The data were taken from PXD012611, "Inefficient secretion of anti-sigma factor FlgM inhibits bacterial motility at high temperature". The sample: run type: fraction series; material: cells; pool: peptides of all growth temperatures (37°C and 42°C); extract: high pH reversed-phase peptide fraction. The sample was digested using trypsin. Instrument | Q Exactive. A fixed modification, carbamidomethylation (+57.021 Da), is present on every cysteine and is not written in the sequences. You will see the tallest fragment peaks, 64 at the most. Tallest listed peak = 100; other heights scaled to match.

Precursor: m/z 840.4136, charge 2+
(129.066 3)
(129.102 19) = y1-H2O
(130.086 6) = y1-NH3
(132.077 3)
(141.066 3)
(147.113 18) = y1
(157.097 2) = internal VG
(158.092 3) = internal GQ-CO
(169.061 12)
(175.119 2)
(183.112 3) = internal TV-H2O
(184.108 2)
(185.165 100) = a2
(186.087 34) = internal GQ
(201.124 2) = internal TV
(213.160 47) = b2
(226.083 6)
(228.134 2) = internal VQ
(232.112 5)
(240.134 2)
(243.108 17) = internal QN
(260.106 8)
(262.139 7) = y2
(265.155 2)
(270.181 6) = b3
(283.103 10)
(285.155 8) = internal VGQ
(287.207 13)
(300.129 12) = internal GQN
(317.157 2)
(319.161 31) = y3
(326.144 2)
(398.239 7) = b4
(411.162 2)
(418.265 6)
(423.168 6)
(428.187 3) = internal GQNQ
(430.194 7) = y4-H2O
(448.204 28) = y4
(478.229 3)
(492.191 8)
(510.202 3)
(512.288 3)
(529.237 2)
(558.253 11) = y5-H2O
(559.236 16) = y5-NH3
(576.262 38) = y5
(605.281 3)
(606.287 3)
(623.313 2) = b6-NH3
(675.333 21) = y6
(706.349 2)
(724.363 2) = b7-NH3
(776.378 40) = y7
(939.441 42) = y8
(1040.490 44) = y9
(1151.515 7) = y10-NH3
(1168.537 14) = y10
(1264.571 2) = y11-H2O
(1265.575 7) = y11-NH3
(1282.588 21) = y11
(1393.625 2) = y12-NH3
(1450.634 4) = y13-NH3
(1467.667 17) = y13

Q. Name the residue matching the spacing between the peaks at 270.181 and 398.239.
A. Taking the difference yields 128.058, in agreement with glutamine (Q), residue mass 128.059.

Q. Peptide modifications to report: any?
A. No modifications to list.

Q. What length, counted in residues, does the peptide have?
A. The peptide is 15 residues long.

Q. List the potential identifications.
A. LVGQNQTYTVQEGDK, near certain, 99%

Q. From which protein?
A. Probable L,D-transpeptidase YnhG (ynhG, P76193), residues 35 to 49.

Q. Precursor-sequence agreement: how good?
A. Taking 840.4154 as the calculated m/z, the error equals -2.1 ppm.